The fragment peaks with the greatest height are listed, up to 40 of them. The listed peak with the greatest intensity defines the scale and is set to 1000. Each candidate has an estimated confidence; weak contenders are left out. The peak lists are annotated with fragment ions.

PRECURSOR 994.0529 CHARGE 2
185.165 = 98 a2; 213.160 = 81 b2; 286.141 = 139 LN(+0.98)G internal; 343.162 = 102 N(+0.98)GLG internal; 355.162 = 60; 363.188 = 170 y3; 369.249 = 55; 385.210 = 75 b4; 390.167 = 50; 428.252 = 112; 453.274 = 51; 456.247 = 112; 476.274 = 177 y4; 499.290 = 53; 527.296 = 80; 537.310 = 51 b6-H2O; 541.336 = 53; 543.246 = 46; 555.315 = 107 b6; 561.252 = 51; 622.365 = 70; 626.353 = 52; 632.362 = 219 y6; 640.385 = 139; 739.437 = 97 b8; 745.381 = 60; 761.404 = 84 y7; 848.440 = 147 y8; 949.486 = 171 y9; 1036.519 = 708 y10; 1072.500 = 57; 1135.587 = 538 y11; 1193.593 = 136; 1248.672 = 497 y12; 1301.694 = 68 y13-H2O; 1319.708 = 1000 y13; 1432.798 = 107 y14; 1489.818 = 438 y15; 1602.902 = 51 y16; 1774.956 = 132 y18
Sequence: VLN(+0.98)GLGIALVSTSEGVITDK
Confidence in the match: 98%
Modifications: deamidation on N3
Chemical formula: C87H151N21O31
Intensity explained: 81%
From protein: Small ribosomal subunit protein uS8 (rpsH, P66629)
Location: 97-116
Taxon: Staphylococcus aureus
Neutral mass: 1986.091 Da
Order not fixed by the main ion series: V1-L2, N3-G4, G15-V16, T18-K20

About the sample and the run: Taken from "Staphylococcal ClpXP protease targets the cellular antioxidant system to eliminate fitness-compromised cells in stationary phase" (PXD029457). Organism of origin: Staphylococcus aureus. 100 µg protein reduced (DTT), alkylated (iodoacetamide), trypsin digested, C18 cleaned; 500 ng on 50 cm PepMap C18 nanoLC, 155 min gradient; Orbitrap Fusion Lumos DDA, HCD, MS1 120k, MS2 30k. The protease used was trypsin. Run on Orbitrap Fusion Lumos.